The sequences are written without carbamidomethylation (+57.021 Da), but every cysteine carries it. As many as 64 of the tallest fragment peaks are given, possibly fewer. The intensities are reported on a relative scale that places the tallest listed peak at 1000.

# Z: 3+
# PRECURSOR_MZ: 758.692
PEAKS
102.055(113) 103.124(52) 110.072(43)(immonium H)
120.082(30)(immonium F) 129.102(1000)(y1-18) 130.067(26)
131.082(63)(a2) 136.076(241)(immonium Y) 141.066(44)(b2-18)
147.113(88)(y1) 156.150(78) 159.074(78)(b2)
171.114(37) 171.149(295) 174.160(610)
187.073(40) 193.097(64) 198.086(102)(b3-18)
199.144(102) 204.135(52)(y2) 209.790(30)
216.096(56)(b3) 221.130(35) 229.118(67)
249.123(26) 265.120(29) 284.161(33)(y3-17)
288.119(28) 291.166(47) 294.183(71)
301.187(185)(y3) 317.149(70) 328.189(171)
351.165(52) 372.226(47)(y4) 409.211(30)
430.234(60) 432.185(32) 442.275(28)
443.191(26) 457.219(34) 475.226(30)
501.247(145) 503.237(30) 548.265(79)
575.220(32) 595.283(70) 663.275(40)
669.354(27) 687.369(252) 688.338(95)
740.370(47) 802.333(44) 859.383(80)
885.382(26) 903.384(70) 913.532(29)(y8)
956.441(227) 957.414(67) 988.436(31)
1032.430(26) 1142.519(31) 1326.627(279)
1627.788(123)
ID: ASGYTFTDYAM[+15.9949]HWVKQAPGK (90%)
Mods: oxidation on M11 | Chemical formula: C104H148N26O30S | Calculated mass: 2273.0575 Da | Measured neutral mass: 2273.054 Da | Order not fixed by the main ion series: A1-S2, Y4-H12, W13-Q16

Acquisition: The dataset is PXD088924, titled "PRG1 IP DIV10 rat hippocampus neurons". The sample is from Rattus norvegicus. Sample conditions: material: primary hippocampal neurons, immunoprecipitate; time: 10 days in vitro. Peptides were generated by digestion with trypsin. The measurements were made on Q Exactive HF-X. Fragments with a clear isotope pattern were recalculated as singly charged ions.